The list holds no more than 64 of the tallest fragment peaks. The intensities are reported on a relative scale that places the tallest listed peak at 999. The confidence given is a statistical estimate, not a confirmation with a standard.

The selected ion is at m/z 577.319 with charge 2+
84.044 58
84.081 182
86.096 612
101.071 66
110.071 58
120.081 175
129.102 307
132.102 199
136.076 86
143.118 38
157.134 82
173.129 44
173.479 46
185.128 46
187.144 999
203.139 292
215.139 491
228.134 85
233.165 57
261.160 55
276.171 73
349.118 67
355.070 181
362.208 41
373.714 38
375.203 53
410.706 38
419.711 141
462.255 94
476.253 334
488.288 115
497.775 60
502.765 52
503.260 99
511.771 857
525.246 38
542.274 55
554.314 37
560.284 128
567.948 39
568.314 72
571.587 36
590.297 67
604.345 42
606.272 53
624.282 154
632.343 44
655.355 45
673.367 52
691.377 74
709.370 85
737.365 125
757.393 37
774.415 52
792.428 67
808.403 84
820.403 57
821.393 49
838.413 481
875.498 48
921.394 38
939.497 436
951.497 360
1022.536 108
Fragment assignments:
84.08,immonium K-NH3
86.10,immonium L/I
120.08,immonium F
132.10,y_1
185.13,y_2-H2O
187.14,a_2
203.14,y_2
215.14,b_2
233.17,internal LF-CO
261.16,internal LF
276.17,internal FK
349.12,internal NSM[Oxidation]
362.21,b_3
410.71,b_7-H2O++
419.71,b_7++
476.25,b_8++
502.77,b_9-H2O++
503.26,b_9-NH3++
511.77,b_9++
568.31,precursor-H2O++
604.35,b_5
673.37,b_6-H2O
691.38,b_6
774.42,y_7-H2O
792.43,y_7
820.40,b_7-H2O
821.39,b_7-NH3
838.41,b_7
875.50,y_8-CH4SO
939.50,y_8
951.50,b_8
1022.54,b_9
What it could be:
1. TLFKNSM[Oxidation]IAL (99%)
Elemental formula: C52H88N12O15S
Monoisotopic mass: 1152.6213 Da
Measured neutral mass: 1152.623 Da
Stretches of unproven order: T1-L2, K4-N5

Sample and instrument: Organism of origin: Homo sapiens. Conditions of this sample: run type: fraction series; strain: SK-N-MC expressing HLA-A*02:01; material: cells; health: Ewing sarcoma; treatment: interferon gamma; dose: 100 IU/mL; time: 24 h; extract: HLA class I peptides (bb7.2 immunoprecipitation); fraction: 10. Proteolytic digestion was not part of the sample preparation. Instrument: Orbitrap Fusion (fragmentation by HCD).